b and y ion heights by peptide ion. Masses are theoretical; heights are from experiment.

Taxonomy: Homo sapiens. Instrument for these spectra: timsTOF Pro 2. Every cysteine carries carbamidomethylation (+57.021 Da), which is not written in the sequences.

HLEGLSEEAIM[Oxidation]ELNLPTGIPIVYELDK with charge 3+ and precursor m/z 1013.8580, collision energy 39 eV
380.193 60 b3
448.211 68 b8++
488.771 21 y8++
550.298 86 b5
613.790 64 b11++
667.330 43 y5
672.874 87 y12++
678.311 77 b12++
729.416 50 y13++
734.853 88 b13++
766.373 47 b7
766.398 40 y6
786.438 89 y14++
791.875 100 b14++
848.417 92 b15++
895.416 61 b8
966.453 41 b9
975.977 27 b18++
976.535 63 y8
1032.520 59 b19++
1079.537 34 b10
1146.641 81 y10
1344.741 64 y12
1355.615 47 b12
1457.825 17 y13

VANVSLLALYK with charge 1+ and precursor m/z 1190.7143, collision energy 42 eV
423.260 56 y3
471.256 100 b5
494.297 87 y4
607.381 90 y5
697.424 96 b7
720.465 91 y6
768.461 63 b8
881.545 73 b9
906.566 10 y8

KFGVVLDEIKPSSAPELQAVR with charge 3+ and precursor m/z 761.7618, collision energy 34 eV
276.171 72 b2
333.192 28 b3
406.735 100 y7++
432.261 37 b4
442.253 21 y8++
531.329 38 b5
577.812 69 y11++
586.367 56 y5
641.859 50 y12++
644.413 28 b6
657.377 23 b12++
698.401 27 y13++
700.893 29 b13++
736.411 35 b14++
759.440 30 b7
762.923 46 y14++
812.462 23 y7
849.459 62 b16++
876.978 35 y16++
883.500 37 y8
888.483 22 b8
926.512 47 y17++
970.532 23 y9
1001.567 29 b9
1004.557 33 y19++
1005.549 39 b19++
1057.564 38 y10
1078.092 52 y20++
1129.662 31 b10
1154.616 31 y11
1226.714 11 b11

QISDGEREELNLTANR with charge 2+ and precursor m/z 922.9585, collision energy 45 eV
329.182 95 b3
461.247 81 y4
574.331 60 y5
688.374 75 y6
786.374 88 b7
801.458 80 y7
915.417 57 b8
1059.543 100 y9
1271.586 79 b11

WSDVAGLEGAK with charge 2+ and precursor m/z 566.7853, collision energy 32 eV
274.119 60 b2
275.171 39 y3
389.146 62 b3
404.214 100 y4
517.298 50 y5
574.320 12 y6
645.357 93 y7
744.425 62 y8
858.399 29 b8
859.452 87 y9
946.484 52 y10

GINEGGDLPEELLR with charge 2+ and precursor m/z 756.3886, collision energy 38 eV
285.156 36 b3
414.198 47 b4
471.220 37 b5
530.330 47 y4
643.268 30 b7
756.352 62 b8
756.425 100 y6
869.509 58 y7
984.536 21 y8
1041.557 40 y9
1098.579 10 y10
1341.664 17 y12

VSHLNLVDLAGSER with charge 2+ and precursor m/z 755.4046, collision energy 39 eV
324.167 70 b3
448.215 100 y4
519.252 53 y5
551.294 60 b5
664.378 49 b6
747.363 54 y7
763.446 46 b7
846.432 45 y8
878.473 37 b8
959.516 93 y9
991.557 37 b9
1073.559 92 y10

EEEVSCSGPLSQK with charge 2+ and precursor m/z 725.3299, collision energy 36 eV
362.203 36 y3
388.135 32 b3
487.203 38 b4
629.362 19 y6
716.394 39 y7
876.424 17 y8
878.320 17 b8
963.456 100 y9
1062.525 22 y10